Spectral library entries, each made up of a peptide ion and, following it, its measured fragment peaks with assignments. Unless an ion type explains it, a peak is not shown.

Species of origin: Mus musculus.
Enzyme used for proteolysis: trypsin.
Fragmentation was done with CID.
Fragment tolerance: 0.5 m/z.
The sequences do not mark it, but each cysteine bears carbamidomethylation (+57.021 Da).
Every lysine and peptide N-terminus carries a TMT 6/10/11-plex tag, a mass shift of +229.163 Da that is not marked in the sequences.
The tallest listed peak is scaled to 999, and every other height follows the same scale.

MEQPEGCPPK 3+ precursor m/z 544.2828
285.81,999 "y3^2+"
422.57,52 "b5^2+"
451.10,30 "b6^2+"
473.15,127 "y2"
474.32,54 "y2 isotope"
531.49,916 "b7^2+"
538.33,82 "precursor-H2O^3+"
570.15,472 "y3"
579.86,192 "b8^2+"
618.08,76 "b3"
844.20,40 "b5"
845.13,22 "b5 isotope"
901.19,28 "b6"
Conf.: 99%